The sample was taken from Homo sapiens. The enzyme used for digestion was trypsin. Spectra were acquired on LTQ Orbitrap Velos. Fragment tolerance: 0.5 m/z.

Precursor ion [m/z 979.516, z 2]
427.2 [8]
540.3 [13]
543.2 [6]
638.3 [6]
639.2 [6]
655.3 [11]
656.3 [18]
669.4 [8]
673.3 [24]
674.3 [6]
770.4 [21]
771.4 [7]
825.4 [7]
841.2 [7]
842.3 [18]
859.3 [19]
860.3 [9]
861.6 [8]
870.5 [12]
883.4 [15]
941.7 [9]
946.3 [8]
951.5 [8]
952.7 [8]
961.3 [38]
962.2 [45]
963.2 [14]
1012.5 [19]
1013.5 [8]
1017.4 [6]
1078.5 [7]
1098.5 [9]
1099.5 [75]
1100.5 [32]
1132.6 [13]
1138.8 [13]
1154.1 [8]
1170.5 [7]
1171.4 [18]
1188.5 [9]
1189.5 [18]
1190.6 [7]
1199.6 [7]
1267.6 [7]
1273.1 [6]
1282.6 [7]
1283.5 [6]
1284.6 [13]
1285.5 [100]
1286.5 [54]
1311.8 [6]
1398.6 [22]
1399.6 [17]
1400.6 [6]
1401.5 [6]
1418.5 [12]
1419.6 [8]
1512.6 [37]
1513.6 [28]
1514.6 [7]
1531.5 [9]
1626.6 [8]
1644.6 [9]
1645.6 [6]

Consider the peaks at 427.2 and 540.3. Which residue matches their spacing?
Taking the difference yields 113.1, in agreement with leucine or isoleucine (L/I), residue mass 113.1.

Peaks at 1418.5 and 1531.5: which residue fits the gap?
It works out to 113.0, which fits leucine or isoleucine (L/I) (residue mass 113.1).

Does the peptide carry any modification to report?
Yes, it is modified: a SILAC label on K16.

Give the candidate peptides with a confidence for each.
#1 SMNINLWSEITELLYK[Label:2H(4)], probability 99%

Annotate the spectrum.
427.2 y3 | 540.3 y4 | 669.4 y5 | 770.4 y6 | 883.4 y7 | 1012.5 y8 | 1099.5 y9 | 1285.5 y10 | 1398.6 y11 | 1512.6 y12 | 870.5 y14^2 | 673.3 b6 | 859.3 b7 | 946.3 b8 | 1188.5 b10 | 1418.5 b12 | 1531.5 b13 | 1267.6 y10-H2O | 543.2 b5-NH3 | 655.3 b6-H2O | 656.3 b6-NH3 | 841.2 b7-H2O | 842.3 b7-NH3 | 1170.5 b10-H2O | 1171.4 b10-NH3 | 1401.5 b12-NH3 | 1626.6 b14-H2O | 674.3 b6 isotope | 771.4 y6 isotope | 860.3 b7 isotope | 1013.5 y8 isotope | 1100.5 y9 isotope | 1286.5 y10 isotope | 1399.6 y11 isotope | 1419.6 b12 isotope